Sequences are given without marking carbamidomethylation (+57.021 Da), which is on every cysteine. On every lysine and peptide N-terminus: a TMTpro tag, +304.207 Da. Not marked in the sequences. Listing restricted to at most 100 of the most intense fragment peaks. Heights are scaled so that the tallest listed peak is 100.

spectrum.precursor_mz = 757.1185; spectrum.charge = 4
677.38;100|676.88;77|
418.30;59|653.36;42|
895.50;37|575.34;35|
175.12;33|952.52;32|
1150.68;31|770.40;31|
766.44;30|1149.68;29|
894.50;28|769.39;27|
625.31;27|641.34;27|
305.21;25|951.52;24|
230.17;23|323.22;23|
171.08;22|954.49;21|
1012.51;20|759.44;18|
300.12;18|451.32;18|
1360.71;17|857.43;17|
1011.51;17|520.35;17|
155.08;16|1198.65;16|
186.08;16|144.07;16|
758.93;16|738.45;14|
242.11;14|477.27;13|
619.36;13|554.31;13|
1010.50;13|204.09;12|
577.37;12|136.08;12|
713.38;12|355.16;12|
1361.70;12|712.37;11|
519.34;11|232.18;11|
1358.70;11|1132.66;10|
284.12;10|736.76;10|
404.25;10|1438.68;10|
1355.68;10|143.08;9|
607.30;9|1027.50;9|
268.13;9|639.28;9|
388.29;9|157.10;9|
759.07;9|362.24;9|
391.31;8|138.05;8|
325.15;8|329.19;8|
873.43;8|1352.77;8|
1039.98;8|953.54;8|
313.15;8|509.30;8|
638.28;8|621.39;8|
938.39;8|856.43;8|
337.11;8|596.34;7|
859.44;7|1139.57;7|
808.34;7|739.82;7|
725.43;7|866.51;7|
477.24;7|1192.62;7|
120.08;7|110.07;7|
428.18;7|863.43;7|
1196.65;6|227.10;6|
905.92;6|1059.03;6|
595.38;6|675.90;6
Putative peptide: GFSGLQGP[Oxidation]P[Oxidation]GPP[Oxidation]GSP[Oxidation]GEQGPSGASGPAGPR, 0.35; else GFSGLQGPP[Oxidation]GP[Oxidation]P[Oxidation]GSP[Oxidation]GEQGPSGASGPAGPR, 0.30
The doubt is over which residue is modified.
Measured neutral mass: 3024.445 Da
Matched peaks under the best match: 120.08 (F immonium); 175.12 (y1+); 305.21 (tag ion); 329.19 (y3+); 362.24 (b1+); 477.24 (y11++); 509.30 (b2+); 554.31 (y6+); 596.34 (b3+); 641.34 (y7+); 653.36 (b4+); 712.37 (y8+); 738.45 (a5+); 766.44 (b5+); 769.39 (y9+); 856.43 (y10+); 866.51 (a6+); 894.50 (b6+); 951.52 (b7+); 1010.50 (y12+)

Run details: The sample was obtained from Homo sapiens. Digestion protease: trypsin. The instrument in this experiment was Orbitrap Exploris 480; ions were fragmented by HCD.